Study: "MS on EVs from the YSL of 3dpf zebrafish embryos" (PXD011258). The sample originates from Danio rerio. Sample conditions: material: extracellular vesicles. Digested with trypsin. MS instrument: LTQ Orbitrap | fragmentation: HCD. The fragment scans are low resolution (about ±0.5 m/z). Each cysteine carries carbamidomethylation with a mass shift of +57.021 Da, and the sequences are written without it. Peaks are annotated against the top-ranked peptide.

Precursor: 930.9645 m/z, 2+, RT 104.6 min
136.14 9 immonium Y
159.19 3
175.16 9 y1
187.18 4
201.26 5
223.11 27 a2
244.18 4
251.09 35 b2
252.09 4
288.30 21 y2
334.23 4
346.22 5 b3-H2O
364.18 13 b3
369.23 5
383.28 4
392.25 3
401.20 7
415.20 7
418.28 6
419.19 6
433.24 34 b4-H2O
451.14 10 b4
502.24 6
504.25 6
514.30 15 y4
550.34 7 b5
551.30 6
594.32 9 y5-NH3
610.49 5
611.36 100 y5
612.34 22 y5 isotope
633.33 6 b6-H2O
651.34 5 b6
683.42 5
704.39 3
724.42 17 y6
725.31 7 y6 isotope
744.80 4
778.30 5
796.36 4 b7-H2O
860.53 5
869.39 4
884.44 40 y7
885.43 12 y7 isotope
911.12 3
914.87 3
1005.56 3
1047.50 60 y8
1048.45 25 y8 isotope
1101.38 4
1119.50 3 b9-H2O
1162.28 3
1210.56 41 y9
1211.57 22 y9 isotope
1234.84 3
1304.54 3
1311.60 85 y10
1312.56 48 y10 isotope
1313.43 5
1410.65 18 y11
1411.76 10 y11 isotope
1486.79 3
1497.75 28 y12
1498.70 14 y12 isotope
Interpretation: SYLSVTYYCLPPEIR
Confidence in the match: 0.99
Modifications: only the fixed ones
Molecular formula: C86H129N19O25S
Theoretical neutral mass: 1859.9128 Da
Mass error: +0.9 ppm
Backbone bonds with an ion: 12 of 14
Residues the ladder does not order: S1-Y2, P12-E13